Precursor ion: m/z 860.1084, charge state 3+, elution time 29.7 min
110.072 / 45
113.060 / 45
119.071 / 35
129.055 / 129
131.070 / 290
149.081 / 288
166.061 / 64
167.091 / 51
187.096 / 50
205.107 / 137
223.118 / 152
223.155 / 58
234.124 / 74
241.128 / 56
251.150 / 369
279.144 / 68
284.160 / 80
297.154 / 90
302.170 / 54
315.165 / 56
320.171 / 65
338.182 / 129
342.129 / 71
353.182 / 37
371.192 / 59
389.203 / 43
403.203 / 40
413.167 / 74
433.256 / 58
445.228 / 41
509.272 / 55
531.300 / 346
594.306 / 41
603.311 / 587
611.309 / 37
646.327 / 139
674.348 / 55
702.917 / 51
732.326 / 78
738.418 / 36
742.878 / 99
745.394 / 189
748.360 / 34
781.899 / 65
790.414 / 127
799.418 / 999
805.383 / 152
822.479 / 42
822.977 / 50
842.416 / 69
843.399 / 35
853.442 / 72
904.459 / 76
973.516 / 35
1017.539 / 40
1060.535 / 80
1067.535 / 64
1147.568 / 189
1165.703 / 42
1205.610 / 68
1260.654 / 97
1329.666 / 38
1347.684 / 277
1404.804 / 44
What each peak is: {"110.072": "imm. H", "297.154": "y5-H2O++", "403.203": "y7++", "509.272": "y9++", "594.306": "y11-H2O++", "603.311": "y11++", "611.309": "y5", "748.360": "y6", "805.383": "y7", "904.459": "y8", "1017.539": "y9", "1205.610": "y11"}
Interpretation: LLTSGTTEANAWKSTLVGHDTFTK 0.85
Mods: none
Chemical formula: C114H180N30O38
Monoisotopic mass: 2577.3075 Da
Precursor mass error: -1.6 ppm
Intensity explained: 18%
Bond coverage: 6 of 23
Protein match: Streptavidin (P22629)
Position in protein: 133-156
Protein's organism: Streptomyces avidinii
Precursor neutral mass: 2577.303 Da
Residues the ladder does not order: L1-K13, S14-T15, D20-K24

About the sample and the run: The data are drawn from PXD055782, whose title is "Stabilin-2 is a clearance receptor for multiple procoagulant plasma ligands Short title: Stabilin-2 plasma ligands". The biological source of the sample is Homo sapiens. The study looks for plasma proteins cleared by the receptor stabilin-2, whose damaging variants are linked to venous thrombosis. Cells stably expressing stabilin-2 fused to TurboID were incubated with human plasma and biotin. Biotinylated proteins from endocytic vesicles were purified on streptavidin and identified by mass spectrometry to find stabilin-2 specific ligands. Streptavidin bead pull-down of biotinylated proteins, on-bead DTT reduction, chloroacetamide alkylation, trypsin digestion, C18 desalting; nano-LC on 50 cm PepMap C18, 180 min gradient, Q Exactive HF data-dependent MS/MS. Conditions of this sample: material: cultured cells incubated with human plasma; treatment: human plasma and biotin (TurboID proximity labeling); extract: streptavidin pull-down of biotinylated proteins. Enzymatic digestion was performed using trypsin. The technique used to fragment the peptides was HCD.